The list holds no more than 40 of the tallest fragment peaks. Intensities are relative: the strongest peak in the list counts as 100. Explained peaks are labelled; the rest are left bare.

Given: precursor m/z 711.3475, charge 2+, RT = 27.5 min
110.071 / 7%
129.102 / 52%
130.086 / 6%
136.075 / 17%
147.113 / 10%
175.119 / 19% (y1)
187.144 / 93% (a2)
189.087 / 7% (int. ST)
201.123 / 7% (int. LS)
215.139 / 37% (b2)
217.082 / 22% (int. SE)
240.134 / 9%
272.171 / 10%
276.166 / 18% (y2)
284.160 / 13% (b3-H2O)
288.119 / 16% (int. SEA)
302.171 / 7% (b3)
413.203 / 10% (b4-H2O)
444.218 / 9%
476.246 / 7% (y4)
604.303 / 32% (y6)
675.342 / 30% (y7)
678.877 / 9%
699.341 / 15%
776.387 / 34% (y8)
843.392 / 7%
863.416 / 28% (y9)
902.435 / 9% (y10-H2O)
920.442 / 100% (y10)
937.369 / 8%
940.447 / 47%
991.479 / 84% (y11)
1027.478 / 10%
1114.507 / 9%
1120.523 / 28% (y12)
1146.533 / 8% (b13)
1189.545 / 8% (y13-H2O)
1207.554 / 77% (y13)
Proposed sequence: TLSEAGSTAGAAETR - 99%
PTMs: none | Chemical formula: C56H96N18O25 | Matched intensity: 76% | Backbone bonds with an ion: 11 of 14 | Taxon: Homo sapiens | Neutral mass: 1420.680 Da | Order taken from the database: T1-L2, G10-A11, A12-E13

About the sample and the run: Species sampled: Homo sapiens. Conditions of this sample: clinical group: histologically normal; time: adult; material: frontal cortex; extract: basic reversed-phase peptide fractionation; method: basic reversed-phase fractionation, LTQ Orbitrap Elite; fraction: 05. Fragmentation mode: HCD.